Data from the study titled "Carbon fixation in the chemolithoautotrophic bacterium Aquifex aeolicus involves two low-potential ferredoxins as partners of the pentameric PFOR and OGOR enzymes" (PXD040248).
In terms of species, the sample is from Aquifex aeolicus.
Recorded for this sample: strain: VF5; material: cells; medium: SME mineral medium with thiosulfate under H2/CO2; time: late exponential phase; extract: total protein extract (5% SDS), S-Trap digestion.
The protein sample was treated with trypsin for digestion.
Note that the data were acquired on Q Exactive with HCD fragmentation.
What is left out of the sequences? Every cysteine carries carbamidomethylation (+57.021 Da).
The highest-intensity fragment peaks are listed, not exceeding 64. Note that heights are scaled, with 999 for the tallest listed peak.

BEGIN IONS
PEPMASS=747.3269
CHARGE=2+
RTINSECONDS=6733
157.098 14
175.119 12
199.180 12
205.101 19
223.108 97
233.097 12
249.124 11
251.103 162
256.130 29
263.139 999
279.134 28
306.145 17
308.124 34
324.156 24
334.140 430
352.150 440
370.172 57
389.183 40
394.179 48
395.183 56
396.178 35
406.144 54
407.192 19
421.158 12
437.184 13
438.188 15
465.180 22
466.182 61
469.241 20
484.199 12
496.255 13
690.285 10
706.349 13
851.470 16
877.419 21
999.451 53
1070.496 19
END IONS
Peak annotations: b3-18 = 406.144, y7 = 999.451, y8 = 1070.496, y3 = 496.255, a2 = 249.124
Putative peptide: EFM[+15.9949]APNYEWYK
How sure: 90%
Modifications: oxidation on M3 | Backbone bonds with an ion: 3 of 10 | Organism: Aquifex aeolicus | Stretches of unproven order: E1-M3, P5-E8, W9-K11